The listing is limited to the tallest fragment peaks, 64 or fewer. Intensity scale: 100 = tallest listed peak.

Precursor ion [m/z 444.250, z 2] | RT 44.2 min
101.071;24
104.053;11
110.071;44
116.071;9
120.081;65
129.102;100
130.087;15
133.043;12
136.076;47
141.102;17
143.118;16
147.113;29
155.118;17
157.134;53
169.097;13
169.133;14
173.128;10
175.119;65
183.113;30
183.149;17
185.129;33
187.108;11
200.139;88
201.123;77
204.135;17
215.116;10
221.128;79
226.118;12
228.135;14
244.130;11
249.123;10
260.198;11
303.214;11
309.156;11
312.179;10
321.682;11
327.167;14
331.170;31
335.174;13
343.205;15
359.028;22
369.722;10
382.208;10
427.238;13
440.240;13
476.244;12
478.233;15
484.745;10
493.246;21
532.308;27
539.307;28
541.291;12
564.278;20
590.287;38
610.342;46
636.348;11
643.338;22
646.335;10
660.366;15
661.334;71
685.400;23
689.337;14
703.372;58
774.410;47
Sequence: IALNETAR
Confidence in the match: 0.99
Formula: C37H66N12O13
Calculated monoisotopic mass: 886.4872 Da
Bond coverage: 6 of 7
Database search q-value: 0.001
Neutral mass: 886.485 Da
Annotation: 157.13 = a(2), 175.12 = y(1), 185.13 = b(2), 476.24 = y(4), 541.29 = b(5), 590.29 = y(5), 703.37 = y(6), 774.41 = y(7)

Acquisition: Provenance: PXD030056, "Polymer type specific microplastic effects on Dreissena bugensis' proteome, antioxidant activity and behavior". The analysed material came from Dreissena rostriformis bugensis. Conditions of this sample: material: digestive gland. Proteolysis: trypsin. Instrument for these spectra: Q Exactive HF-X.